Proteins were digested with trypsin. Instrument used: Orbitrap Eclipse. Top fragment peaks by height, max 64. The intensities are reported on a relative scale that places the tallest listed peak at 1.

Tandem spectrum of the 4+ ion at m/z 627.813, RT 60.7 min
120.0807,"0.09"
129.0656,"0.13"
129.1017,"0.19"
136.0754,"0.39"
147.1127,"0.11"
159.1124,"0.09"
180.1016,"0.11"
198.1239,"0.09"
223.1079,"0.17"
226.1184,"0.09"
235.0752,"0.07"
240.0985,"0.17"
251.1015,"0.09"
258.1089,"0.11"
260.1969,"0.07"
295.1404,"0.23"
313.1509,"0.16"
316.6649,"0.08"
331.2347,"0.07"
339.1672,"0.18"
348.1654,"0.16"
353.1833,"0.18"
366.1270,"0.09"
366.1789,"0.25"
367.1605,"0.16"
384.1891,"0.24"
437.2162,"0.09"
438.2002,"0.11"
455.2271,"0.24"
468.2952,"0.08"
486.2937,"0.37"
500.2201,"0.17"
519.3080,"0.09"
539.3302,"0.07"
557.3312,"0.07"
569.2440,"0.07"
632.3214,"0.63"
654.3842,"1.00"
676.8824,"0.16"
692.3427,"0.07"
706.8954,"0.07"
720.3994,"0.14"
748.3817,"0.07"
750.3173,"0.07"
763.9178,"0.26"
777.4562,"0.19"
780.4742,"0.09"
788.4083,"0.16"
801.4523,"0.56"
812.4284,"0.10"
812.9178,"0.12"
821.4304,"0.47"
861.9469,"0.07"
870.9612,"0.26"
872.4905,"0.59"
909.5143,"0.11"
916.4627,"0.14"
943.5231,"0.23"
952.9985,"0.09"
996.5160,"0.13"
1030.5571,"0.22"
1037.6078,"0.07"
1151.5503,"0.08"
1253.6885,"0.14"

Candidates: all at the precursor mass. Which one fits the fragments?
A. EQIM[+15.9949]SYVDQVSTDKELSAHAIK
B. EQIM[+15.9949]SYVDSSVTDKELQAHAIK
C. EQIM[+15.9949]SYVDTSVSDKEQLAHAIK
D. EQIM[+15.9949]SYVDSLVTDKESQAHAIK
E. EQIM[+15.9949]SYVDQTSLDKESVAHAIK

B, EQIM[+15.9949]SYVDSSVTDKELQAHAIK. Matched b and y ion counts: 9 for A, 16 for B, 13 for C, 10 for D and 9 for E.

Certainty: confident, 99%
Annotated peaks: {"y15++": 821.4304, "Y immonium": 136.0754, "y16++": 870.9612, "y14++": 763.9178, "y1-H2O": 129.1017, "b3-H2O": 353.1833, "b2-H2O": 240.0985, "b4-H2O": 500.2201, "y12++": 676.8824, "y13++": 720.3994, "y11": 1253.6885, "y15-NH3++": 812.9178, "y8": 909.5143, "y1": 147.1127, "b2": 258.1089, "y15-H2O++": 812.4284, "y9++": 519.3080, "y7": 780.4742, "y4": 468.2952, "b6-H2O": 750.3173, "y9": 1037.6078, "y16-H2O++": 861.9469, "y5": 539.3302, "y2": 260.1969, "y3": 331.2347}